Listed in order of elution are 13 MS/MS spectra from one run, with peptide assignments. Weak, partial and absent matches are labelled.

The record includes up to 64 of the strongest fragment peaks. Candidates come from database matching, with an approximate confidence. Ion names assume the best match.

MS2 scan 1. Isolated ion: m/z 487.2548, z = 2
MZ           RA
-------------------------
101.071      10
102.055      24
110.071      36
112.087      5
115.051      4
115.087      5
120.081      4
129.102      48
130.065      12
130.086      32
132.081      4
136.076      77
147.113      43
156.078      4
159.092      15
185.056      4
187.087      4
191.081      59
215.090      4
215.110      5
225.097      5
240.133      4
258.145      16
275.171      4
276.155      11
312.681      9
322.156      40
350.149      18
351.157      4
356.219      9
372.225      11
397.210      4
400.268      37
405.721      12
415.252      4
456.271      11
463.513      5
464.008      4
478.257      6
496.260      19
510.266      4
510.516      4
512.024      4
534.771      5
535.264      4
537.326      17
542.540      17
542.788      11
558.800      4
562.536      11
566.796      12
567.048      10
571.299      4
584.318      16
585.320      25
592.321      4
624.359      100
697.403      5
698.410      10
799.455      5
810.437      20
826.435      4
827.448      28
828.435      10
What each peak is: 624.359 [y5] | 136.076 [immonium Y] | 129.102 [y1-H2O] | 147.113 [y1] | 322.156 [a2] | 400.268 [y3] | 110.071 [immonium H] | 130.086 [y1-NH3] | 810.437 [y6] | 350.149 [b2] | 537.326 [y4] | 159.092 [immonium W] | 405.721 [y6++] | 312.681 [y5++] | 225.097 [internal SH] | 112.087 [immonium R-NH3] | 397.210 [y6-NH3++]
Match: YWSHPRK (0.98)
Error: +2.1 ppm
Explained intensity: 54%
From protein: Small ribosomal subunit protein uS14 (Rps29, P62274)
Order taken from the database: P5-R6

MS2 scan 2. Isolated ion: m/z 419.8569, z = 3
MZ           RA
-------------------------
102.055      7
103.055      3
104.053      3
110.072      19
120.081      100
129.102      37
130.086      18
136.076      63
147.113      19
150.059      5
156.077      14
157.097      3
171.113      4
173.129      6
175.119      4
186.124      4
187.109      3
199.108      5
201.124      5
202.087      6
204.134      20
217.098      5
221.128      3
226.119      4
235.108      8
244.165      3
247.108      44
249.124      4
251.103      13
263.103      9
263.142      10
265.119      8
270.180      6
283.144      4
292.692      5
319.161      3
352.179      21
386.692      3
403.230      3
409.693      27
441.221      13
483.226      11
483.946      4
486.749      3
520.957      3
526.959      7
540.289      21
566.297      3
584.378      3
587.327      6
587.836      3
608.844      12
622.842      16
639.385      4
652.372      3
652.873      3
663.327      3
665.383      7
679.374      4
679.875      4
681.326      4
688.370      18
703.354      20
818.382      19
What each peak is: 120.081 [immonium F] | 136.076 [immonium Y] | 409.693 [y6++] | 352.179 [y5++] | 540.289 [y4] | 703.354 [y5] | 110.072 [immonium H] | 818.382 [y6] | 156.077 [y1] | 441.221 [y3] | 483.226 [y7++] | 263.103 [internal FD] | 265.119 [a2] | 235.108 [internal FD-CO] | 102.055 [a1]
Match: EYFDYVREH (0.99)
Error: +2.1 ppm
Explained intensity: 49%
From protein: Phytanoyl-CoA hydroxylase-interacting protein-like (Phyhipl, Q8BGT8)
Order taken from the database: E1-Y2, R7-E8

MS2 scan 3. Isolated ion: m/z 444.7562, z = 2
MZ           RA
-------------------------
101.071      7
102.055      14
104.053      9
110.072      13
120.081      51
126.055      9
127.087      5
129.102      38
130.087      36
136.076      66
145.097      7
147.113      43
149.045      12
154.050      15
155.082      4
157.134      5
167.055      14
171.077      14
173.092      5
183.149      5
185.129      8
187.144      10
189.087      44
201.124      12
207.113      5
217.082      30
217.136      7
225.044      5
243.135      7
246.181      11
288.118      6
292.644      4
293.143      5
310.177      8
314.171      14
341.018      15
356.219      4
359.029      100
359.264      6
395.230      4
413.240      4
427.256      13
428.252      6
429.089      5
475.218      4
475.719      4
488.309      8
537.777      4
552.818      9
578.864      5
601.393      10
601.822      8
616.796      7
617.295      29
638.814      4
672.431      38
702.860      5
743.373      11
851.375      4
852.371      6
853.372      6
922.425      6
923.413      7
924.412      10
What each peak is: 189.087 [a2] | 147.113 [y1] | 672.431 [y6] | 129.102 [y1-H2O] | 130.087 [y1-NH3] | 217.082 [b2] | 314.171 [internal EAL] | 102.055 [immonium E] | 427.256 [internal ALEL] | 246.181 [y2] | 601.393 [y5] | 488.309 [y4] | 359.264 [y3] | 288.118 [b3] | 356.219 [internal LEL]
Match: SEALELVK (0.99)
Error: +1.6 ppm
Explained intensity: 36%
From protein: Gamma-enolase (Eno2, P17183)
Order taken from the database: S1-E2

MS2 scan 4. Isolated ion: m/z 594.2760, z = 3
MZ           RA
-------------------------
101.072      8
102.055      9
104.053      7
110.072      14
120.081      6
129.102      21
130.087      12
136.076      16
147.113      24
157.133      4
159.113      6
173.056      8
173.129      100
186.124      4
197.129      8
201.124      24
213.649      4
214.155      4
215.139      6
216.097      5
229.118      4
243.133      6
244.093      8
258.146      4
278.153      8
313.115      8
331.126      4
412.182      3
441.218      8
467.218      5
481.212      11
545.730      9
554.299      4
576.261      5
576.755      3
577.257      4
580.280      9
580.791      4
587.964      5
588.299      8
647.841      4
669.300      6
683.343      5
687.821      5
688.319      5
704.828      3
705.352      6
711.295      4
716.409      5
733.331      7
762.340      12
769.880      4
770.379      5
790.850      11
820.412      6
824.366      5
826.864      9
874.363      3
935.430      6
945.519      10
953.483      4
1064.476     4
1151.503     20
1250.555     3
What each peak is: 173.129 [a2] | 201.124 [b2] | 147.113 [y1] | 129.102 [y1-H2O] | 1151.503 [y9] | 136.076 [immonium Y] | 110.072 [immonium H] | 130.087 [y1-NH3] | 790.850 [y14++] | 102.055 [immonium E] | 173.056 [internal DG] | 278.153 [y2] | 244.093 [internal DGA] | 441.218 [y3] | 104.053 [immonium M] | 733.331 [y13++] | 935.430 [y7] | 669.300 [y11++] | 820.412 [y6] | 215.139 [internal EI-CO] | 243.133 [internal EI] | 576.261 [y9++] | 683.343 [y5] | 216.097 [internal GAS] | 554.299 [y4] | 331.126 [internal DGAS] | 258.146 [internal ASV] | 1064.476 [y8] | 229.118 [internal LD] | 704.828 [y12++] | 1250.555 [y10]
Match: SLDGASVSEN(+0.98)HEIYMK (0.99)
Error: +4.3 ppm
Explained intensity: 66%
Order taken from the database: S1-L2

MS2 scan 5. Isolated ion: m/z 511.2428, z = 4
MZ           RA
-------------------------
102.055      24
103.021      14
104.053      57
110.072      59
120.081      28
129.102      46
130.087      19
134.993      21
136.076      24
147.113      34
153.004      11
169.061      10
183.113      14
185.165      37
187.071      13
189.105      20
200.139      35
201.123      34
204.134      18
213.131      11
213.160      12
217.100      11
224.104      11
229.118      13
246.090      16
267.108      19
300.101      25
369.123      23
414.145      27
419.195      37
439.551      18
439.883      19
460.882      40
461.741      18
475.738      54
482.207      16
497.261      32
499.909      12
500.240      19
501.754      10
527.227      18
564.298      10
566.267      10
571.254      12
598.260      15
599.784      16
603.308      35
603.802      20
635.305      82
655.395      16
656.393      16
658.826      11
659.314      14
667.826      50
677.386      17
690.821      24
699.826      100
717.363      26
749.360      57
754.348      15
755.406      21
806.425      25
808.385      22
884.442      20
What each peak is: 699.826 [y12++] | 635.305 [y11++] | 104.053 [immonium M] | 749.360 [y13++] | 667.826 [y12-CH4SO++] | 129.102 [y1-H2O] | 603.308 [y11-CH4SO++] | 147.113 [y1] | 120.081 [immonium F] | 414.145 [b4-H2O] | 717.363 [y13-CH4SO++] | 300.101 [b3-H2O] | 102.055 [a1] | 690.821 [y12-H2O++] | 130.087 [y1-NH3] | 500.240 [y13+++ isotope] | 204.134 [y2] | 527.227 [b5-H2O] | 599.784 [y10++] | 187.071 [b2] | 499.909 [y13+++] | 169.061 [b2-H2O]
Match: EGMNIVEAM(+15.99)ERFGSRN(+0.98)GK (0.85); alternatively anything else (0.15)
Error: +3.1 ppm
Explained intensity: 46%
From protein: Peptidyl-prolyl cis-trans isomerase A (Ppia, P17742)
Order taken from the database: E1-G2, M3-I5, M9-N16

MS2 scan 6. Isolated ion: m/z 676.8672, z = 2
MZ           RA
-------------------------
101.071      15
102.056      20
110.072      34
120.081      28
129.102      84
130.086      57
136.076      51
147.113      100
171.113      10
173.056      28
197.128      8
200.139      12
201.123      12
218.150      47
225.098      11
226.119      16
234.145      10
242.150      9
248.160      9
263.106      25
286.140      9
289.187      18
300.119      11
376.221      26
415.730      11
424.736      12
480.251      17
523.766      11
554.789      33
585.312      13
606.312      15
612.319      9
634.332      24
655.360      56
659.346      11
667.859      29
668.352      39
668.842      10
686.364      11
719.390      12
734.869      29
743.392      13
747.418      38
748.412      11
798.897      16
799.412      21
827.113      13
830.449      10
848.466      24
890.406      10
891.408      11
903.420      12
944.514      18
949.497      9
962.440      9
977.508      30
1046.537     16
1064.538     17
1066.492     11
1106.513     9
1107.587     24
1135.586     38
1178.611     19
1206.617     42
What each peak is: 147.113 [y1] | 129.102 [y1-H2O] | 130.086 [y1-NH3] | 218.150 [y2] | 1206.617 [b11] | 668.352 [parent-NH3++] | 747.418 [b6] | 1135.586 [b10] | 977.508 [b8] | 667.859 [parent-H2O++] | 120.081 [immonium F] | 376.221 [y4] | 848.466 [b7] | 1107.587 [a10] | 634.332 [b5] | 102.056 [immonium E] | 289.187 [y3] | 1064.538 [b9] | 480.251 [b8-H2O++] | 1046.537 [b9-H2O] | 606.312 [y6] | 719.390 [y7] | 201.123 [y2-NH3] | 424.736 [b7++] | 200.139 [y2-H2O] | 415.730 [b7-H2O++] | 523.766 [b9-H2O++] | 830.449 [b7-H2O]
Match: (+43.01)-SRFTVLTESAAK (0.30); alternatively anything else (0.70)

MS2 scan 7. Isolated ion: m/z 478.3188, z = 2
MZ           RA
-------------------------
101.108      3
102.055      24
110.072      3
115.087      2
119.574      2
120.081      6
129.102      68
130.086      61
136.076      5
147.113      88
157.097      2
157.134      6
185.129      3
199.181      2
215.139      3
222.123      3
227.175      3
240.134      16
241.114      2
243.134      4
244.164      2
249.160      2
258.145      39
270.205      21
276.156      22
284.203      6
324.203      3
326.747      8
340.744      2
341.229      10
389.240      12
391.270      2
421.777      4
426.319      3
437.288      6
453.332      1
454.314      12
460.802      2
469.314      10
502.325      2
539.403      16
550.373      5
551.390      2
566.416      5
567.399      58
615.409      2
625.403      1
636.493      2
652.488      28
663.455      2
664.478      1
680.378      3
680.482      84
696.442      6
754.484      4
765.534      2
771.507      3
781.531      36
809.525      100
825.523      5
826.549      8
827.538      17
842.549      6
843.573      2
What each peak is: 809.525 [b7] | 147.113 [y1] | 680.482 [b6] | 129.102 [y1-H2O] | 130.086 [y1-NH3] | 567.399 [b5] | 258.145 [y2-H2O] | 781.531 [a7] | 652.488 [a6] | 102.055 [immonium E] | 276.156 [y2] | 539.403 [a5] | 389.240 [y3] | 454.314 [b4] | 469.314 [parent-H2O++] | 341.229 [b3] | 842.549 [y7] | 437.288 [b4-NH3] | 157.134 [a2] | 284.203 [b5++] | 550.373 [b5-NH3] | 825.523 [y7-NH3] | 243.134 [internal LE] | 421.777 [y7++] | 754.484 [y6-NH3] | 324.203 [b3-NH3] | 771.507 [y6] | 185.129 [b2] | 426.319 [a4] | 101.108 [immonium K] | 227.175 [internal LI] | 215.139 [internal LE-CO] | 615.409 [y5] | 199.181 [internal LI-CO] | 340.744 [b6++] | 663.455 [b6-NH3] | 502.325 [y4]
Match: LARLILEK (0.99)
Error: +0.5 ppm
Explained intensity: 85%
From protein: 2',3'-cyclic-nucleotide 3'-phosphodiesterase (Cnp, P16330)
Order taken from the database: none

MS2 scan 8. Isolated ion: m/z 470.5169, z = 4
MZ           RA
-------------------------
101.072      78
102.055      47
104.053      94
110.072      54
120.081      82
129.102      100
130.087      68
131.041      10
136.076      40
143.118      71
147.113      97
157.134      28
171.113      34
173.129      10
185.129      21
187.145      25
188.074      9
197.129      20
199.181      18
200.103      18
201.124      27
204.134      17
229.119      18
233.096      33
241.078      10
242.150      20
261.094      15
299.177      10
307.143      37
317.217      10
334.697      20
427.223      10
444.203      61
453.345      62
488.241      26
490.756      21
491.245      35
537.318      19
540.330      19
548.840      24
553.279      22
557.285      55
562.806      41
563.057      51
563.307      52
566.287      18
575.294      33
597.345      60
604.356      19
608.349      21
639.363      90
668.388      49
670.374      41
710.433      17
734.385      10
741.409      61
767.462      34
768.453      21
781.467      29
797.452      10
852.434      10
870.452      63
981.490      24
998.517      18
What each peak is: 129.102 [y1-H2O] | 147.113 [y1] | 101.072 [immonium Q] | 143.118 [a2] | 130.087 [y1-NH3] | 870.452 [y8] | 444.203 [y4] | 741.409 [y7] | 557.285 [y5] | 110.072 [immonium H] | 102.055 [immonium E] | 670.374 [y6] | 307.143 [y3] | 491.245 [y9-NH3++] | 171.113 [b2] | 767.462 [b7] | 981.490 [y9-NH3] | 490.756 [y9-H2O++] | 998.517 [y9] | 204.134 [y2] | 852.434 [y8-H2O] | 427.223 [y8-NH3++] | 299.177 [b3]
Match: VAQRIAQLQEALLHCGK at M+1 (0.99)
Explained intensity: 46%
From protein: Microtubule-actin cross-linking factor 1, isoforms 6/7 (Macf1, Q69ZZ9)
Order taken from the database: V1-A2, R4-Q7

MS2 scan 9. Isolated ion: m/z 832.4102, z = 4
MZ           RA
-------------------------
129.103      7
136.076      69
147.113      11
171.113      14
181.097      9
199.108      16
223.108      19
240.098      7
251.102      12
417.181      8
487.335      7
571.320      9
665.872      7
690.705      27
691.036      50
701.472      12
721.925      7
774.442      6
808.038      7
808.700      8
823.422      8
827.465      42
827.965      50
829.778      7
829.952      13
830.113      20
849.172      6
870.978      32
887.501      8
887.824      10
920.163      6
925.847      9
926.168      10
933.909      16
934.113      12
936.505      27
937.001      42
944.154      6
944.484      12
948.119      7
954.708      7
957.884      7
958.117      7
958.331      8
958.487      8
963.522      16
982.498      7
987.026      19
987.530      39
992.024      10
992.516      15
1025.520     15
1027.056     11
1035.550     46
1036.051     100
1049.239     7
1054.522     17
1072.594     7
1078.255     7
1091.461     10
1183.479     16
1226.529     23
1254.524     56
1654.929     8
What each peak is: 1036.051 [y18++ isotope] | 136.076 [immonium Y] | 1254.524 [b12] | 827.965 [y14++ isotope] | 691.036 [y18+++ isotope] | 1035.550 [y18++] | 827.465 [y14++] | 937.001 [y16++ isotope] | 987.530 [y17++ isotope] | 870.978 [y15++] | 690.705 [y18+++] | 936.505 [y16++] | 1226.529 [a12] | 987.026 [y17++] | 223.108 [a2] | 1183.479 [b11] | 701.472 [y6] | 251.102 [b2] | 147.113 [y1] | 417.181 [internal PTMS] | 487.335 [y4] | 129.103 [y1-H2O]
Match: YSEDSRETTGGAPTMSPDLEQEQLTIRAIK at M+3 (0.90)
Explained intensity: 64%
From protein: Reticulon-3 (Rtn3, Q9ES97)
Order taken from the database: Y1-S2, E3-G11, P17-L24, T25-I26, R27-I29

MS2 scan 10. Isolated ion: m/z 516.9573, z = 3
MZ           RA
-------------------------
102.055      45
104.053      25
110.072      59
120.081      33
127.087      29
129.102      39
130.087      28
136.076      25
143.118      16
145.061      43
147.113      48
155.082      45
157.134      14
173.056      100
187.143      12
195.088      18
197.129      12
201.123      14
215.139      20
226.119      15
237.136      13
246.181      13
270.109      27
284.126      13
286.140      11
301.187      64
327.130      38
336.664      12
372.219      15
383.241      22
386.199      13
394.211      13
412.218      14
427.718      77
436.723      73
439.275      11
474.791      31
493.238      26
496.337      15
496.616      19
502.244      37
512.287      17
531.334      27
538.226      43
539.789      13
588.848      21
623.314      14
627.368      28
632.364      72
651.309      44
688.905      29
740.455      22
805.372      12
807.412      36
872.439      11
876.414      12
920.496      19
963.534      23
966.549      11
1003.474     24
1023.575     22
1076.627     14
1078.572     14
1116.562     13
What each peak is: 173.056 [b1] | 632.364 [y12++] | 301.187 [y3] | 110.072 [immonium H] | 147.113 [y1] | 102.055 [immonium E] | 145.061 [a1] | 129.102 [y1-H2O] | 474.791 [y9++] | 688.905 [y13++] | 130.087 [y1-NH3] | 531.334 [y10++] | 588.848 [y11++] | 226.119 [internal APG] | 1078.572 [b9] | 539.789 [b9++] | 439.275 [y8++] | 286.140 [b2]
Match: (+43.01)-ELSDIAHRIVAPGK (0.90)
Error: +5.2 ppm
Explained intensity: 39%
Order taken from the database: H7-I9, V10-A11, P12-G13

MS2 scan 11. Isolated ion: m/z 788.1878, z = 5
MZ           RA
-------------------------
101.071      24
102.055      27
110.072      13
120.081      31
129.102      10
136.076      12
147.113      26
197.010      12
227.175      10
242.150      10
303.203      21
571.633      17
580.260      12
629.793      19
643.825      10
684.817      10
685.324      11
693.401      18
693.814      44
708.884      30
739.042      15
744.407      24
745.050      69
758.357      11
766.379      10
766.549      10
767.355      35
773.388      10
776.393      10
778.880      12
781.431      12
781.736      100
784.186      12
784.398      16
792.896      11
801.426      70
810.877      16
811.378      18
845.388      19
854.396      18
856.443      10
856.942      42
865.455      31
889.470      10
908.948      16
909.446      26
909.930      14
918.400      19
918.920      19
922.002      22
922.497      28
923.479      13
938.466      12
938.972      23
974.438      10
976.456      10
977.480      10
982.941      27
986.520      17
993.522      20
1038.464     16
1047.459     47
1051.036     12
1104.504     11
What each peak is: 801.426 [y14++] | 1047.459 [b18++] | 693.814 [b12++] | 856.942 [y15-NH3++] | 767.355 [b13++] | 865.455 [y15++] | 120.081 [immonium F] | 708.884 [y12++] | 922.497 [y16++ isotope] | 102.055 [a1] | 982.941 [b17++] | 147.113 [y1] | 744.407 [y13++] | 101.071 [immonium Q] | 922.002 [y16++] | 303.203 [y3] | 845.388 [b15-H2O++] | 629.793 [b11++] | 854.396 [b15++] | 811.378 [b14++ isotope] | 986.520 [y17++] | 1038.464 [b18-H2O++] | 810.877 [b14++] | 110.072 [immonium H] | 1051.036 [y18++] | 580.260 [b10++] | 685.324 [b12-H2O++ isotope] | 758.357 [b13-H2O++] | 227.175 [internal II] | 974.438 [b17-NH3++] | 129.102 [y1-H2O] | 684.817 [b12-H2O++] | 643.825 [y11-NH3++] | 856.443 [y15-H2O++] | 242.150 [internal LQ]
Match: ETGFHRGMGWVQFSSQEELQNALQQEHHIIDGVK at M+1 (0.90)
Explained intensity: 59%
From protein: SRA stem-loop-interacting RNA-binding protein, mitochondrial (Slirp, Q9D8T7)
Order taken from the database: E1-W10, L23-D31, G32-V33

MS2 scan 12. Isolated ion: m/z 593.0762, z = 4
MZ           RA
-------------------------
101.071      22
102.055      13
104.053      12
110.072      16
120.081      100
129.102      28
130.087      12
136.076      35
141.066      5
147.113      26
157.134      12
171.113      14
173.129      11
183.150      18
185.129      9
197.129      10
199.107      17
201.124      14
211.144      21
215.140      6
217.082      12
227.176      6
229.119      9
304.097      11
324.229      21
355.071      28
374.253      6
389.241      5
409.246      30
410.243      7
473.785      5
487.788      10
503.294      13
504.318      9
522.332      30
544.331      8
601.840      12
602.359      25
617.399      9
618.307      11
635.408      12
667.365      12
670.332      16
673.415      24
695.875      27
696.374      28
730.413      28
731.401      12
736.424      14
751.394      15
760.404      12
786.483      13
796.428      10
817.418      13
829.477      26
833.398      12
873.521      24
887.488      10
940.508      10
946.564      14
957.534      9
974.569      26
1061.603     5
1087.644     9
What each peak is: 522.332 [b5] | 409.246 [b4] | 696.374 [y13++ isotope] | 129.102 [y1-H2O] | 695.875 [y13++] | 974.569 [y9] | 147.113 [y1] | 602.359 [y5] | 873.521 [y8] | 101.071 [immonium Q] | 324.229 [internal PII] | 199.107 [b2] | 751.394 [y14-NH3++] | 171.113 [a2] | 503.294 [y4] | 817.418 [y15++] | 786.483 [y7] | 102.055 [immonium E] | 104.053 [immonium M] | 130.087 [y1-NH3] | 635.408 [b6] | 667.365 [y12++] | 601.840 [y11++] | 304.097 [internal GMD] | 487.788 [y9++] | 1087.644 [y10] | 504.318 [b5-H2O] | 617.399 [b6-H2O] | 957.534 [y9-NH3] | 544.331 [y10++] | 374.253 [y3]
Match: PTPIILTDQGMDLTSLAVEARK (0.99)
Error: +3.6 ppm
Explained intensity: 49%
From protein: Protein bassoon (Bsn, O88737)
Order taken from the database: P1-T2, P3-I4, D8-Q9, L16-A17, A20-R21

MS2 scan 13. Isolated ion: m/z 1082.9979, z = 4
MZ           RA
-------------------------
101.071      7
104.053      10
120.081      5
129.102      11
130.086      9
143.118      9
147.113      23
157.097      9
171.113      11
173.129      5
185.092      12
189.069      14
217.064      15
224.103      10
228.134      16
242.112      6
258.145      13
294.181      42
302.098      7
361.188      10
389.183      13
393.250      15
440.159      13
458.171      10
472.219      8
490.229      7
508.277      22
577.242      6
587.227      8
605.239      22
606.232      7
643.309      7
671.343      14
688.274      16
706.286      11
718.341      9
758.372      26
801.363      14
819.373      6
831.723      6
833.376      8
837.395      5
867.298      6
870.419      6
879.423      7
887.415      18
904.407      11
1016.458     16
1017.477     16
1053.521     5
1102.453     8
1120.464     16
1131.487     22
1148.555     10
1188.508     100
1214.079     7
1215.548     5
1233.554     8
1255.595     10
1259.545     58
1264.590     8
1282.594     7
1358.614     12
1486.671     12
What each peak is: 758.372 [b7] | 147.113 [y1] | 1131.487 [y10] | 887.415 [b8] | 1016.458 [b20++] | 801.363 [b16++] | 129.102 [y1-H2O] | 104.053 [immonium M] | 1148.555 [y20++] | 130.086 [y1-NH3] | 101.071 [immonium Q] | 120.081 [immonium F]
Match: ARAEAMQEASEAVP(+15.99)SGMLSVLGQRQSNFSFACLEAQEHCK at M+2 (0.15); alternatively ARAEAMQEASEAVPSGM(+15.99)LSVLGQRQSNFSFACLEAQEHCK at M+2 (0.15); alternatively ARAEAM(+15.99)QEASEAVPSGMLSVLGQRQSN(+0.98)FSFACLEAQEHCK at M+1 (0.10); alternatively anything else (0.60)

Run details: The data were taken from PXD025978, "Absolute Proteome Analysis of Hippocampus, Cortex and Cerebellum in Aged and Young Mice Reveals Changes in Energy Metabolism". The sample under study is from Mus musculus. Sample conditions: strain: C57BL/10J; extract: SDS lysate, MED FASP LysC and trypsin digest. Protein cleavage by trypsin. Mass spectrometer: Q Exactive HF. Fragmentation method: HCD.